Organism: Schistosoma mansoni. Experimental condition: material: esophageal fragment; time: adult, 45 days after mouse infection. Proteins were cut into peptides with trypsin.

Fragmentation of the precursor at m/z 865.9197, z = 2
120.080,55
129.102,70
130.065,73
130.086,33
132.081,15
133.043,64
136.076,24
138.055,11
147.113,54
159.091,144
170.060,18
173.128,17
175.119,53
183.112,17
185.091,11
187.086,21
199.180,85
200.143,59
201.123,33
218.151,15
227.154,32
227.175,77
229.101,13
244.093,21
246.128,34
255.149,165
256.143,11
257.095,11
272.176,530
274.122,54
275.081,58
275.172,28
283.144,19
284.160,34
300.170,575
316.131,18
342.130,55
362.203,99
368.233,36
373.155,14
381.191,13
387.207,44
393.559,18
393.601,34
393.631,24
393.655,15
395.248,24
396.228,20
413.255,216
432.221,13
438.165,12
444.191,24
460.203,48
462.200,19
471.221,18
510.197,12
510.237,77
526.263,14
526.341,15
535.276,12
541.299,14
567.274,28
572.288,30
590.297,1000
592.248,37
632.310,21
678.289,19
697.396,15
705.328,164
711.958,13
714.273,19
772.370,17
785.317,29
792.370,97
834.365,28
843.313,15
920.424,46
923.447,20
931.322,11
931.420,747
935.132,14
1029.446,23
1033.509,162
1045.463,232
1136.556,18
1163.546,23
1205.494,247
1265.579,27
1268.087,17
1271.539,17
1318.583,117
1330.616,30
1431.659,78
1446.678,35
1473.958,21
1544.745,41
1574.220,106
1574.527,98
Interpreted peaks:
mz,ion
147.113,y1
218.151,y2
275.172,y3
362.203,y4
590.297,y6
705.328,y7
834.365,y8
931.420,y9
1045.463,y10
1205.494,y11
1318.583,y12
1431.659,y13
1544.745,y14
300.170,b2
413.255,b3
526.341,b4
129.102,y1-H2O
130.086,y1-NH3
201.123,y2-NH3
572.288,y6-H2O
395.248,b3-H2O
272.176,a2
229.101,int. PM
246.128,int. LC(cam)-CO
274.122,int. LC(cam)
275.081,int. C(cam)N
316.131,int. PMS
342.130,int. PED
373.155,int. PMSG
387.207,int. LLC(cam)
444.191,int. PMSGA
133.043,immonium C(cam)
159.091,immonium W
What it could be:
  WLLLC(cam)NPEDPMSGAK, 99%
Mass error: +4.7 ppm | Explained intensity: 69% | Bonds covered: 13 of 14 | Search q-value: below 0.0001 | Measured neutral mass: 1729.825 Da | Residues the ladder does not order: P10-M11
Apparently also in the isolation window: LIANEGVDQIPPWELQSLC(cam)QER [z=3] - y1 175.119, b2 227.175, y3 432.221, b5 541.299, y4 592.248, y6 792.370, y7 920.424, y8 1033.509